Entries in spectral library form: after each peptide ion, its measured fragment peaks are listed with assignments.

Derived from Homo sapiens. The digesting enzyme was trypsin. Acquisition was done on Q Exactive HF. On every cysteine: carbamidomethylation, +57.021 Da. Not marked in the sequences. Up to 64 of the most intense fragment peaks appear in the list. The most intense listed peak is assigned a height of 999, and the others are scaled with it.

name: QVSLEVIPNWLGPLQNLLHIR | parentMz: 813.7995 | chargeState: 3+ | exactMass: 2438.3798
155.117: 95; 159.091: 318 (immonium W); 171.149: 58; 173.128: 206 (int. SL-CO); 175.119: 188 (y(1)); 182.129: 56;
183.112: 322 (int. SL-H2O); 183.149: 59; 199.144: 105; 200.139: 434 (a(2)); 201.122: 243 (int. SL); 203.084: 45;
210.123: 55 (b(2)-H2O); 212.102: 330 (int. PN); 215.139: 41 (int. LE-CO); 228.134: 173 (b(2)); 242.149: 47 (int. LQ); 243.133: 112 (int. LE);
268.166: 43 (int. LGP); 270.181: 47; 273.133: 46; 288.203: 182 (y(2)); 297.155: 93 (b(3)-H2O); 298.139: 226 (b(3)-NH3);
303.111: 141; 316.150: 59; 318.179: 43; 322.188: 46; 330.163: 239 (int. SLE); 342.205: 50;
360.132: 310; 370.185: 43; 393.211: 48; 398.181: 344 (int. PNW); 411.223: 156 (b(4)-NH3); 425.260: 146 (y(3));
429.232: 195 (int. VSLE); 473.216: 98; 483.271: 57; 511.265: 101 (int. IPNW); 538.346: 49 (y(4)); 539.282: 103 (b(5)-H2O);
540.271: 191 (b(5)-NH3); 638.344: 173 (b(6)-H2O); 639.337: 111 (b(6)-NH3); 656.357: 109 (b(6)); 751.430: 172 (b(7)-H2O); 765.470: 137 (y(6));
773.461: 40; 810.393: 55; 835.976: 138 (y(14) 2+); 893.527: 139 (y(7)); 947.471: 41; 954.427: 97;
962.534: 49 (b(9)-H2O); 1069.457: 107; 1103.659: 426 (y(9)); 1153.582: 42; 1160.690: 999 (y(10)); 1180.485: 44;
1197.514: 54; 1273.775: 365 (y(11)); 1670.948: 379 (y(14)); 1672.928: 49
//
Confidence: 99%

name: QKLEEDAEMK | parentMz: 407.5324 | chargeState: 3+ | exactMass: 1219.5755
147.113: 940 (y(1)); 156.076: 65; 157.061: 89; 158.093: 61; 159.076: 215; 167.080: 99;
173.093: 70; 173.128: 120; 175.119: 304; 177.101: 77; 181.060: 68; 187.071: 130;
195.087: 254; 197.129: 250; 197.166: 88; 201.086: 102; 215.138: 130; 221.128: 513;
222.125: 296; 239.113: 249; 239.149: 108 (b(2)-H2O); 240.134: 559 (b(2)-NH3); 241.081: 117; 243.134: 109;
244.166: 61; 260.144: 74 (y(2)-H2O); 266.159: 67; 267.148: 271; 270.123: 293; 276.145: 68;
278.152: 999 (y(2)); 284.172: 97; 288.134: 81; 294.155: 301; 303.213: 87; 316.113: 251 (int. EDA);
335.208: 549; 351.166: 334; 353.218: 425 (b(3)-NH3); 354.217: 68; 356.108: 75; 385.219: 332;
389.184: 548 (y(3)-H2O); 391.191: 105; 427.148: 66; 436.231: 88; 446.271: 75; 464.249: 97;
478.231: 480 (y(4)); 482.263: 95 (b(4)-NH3); 498.303: 237; 519.287: 332; 564.324: 371; 565.326: 397;
574.329: 97; 593.258: 366 (y(5)); 613.346: 63; 614.357: 67; 666.353: 241; 702.383: 242;
704.293: 71 (y(6)-H2O); 722.294: 75 (y(6)); 833.328: 61 (y(7)-H2O); 851.338: 64 (y(7))
//
Confidence: 99%

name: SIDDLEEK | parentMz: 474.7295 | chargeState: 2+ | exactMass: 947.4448
147.112: 39 (y(1)); 173.128: 999 (a(2)); 189.088: 18; 201.122: 84 (b(2)); 231.060: 19 (int. DD); 240.134: 20;
243.132: 20 (int. LE); 258.144: 109 (y(2)-H2O); 276.154: 125 (y(2)); 344.143: 36 (int. IDD); 387.185: 91 (y(3)-H2O); 388.156: 18;
405.197: 19 (y(3)); 518.284: 58 (y(4)); 527.654: 21; 529.933: 18; 633.303: 32 (y(5)); 748.335: 316 (y(6))
//
Confidence: 99%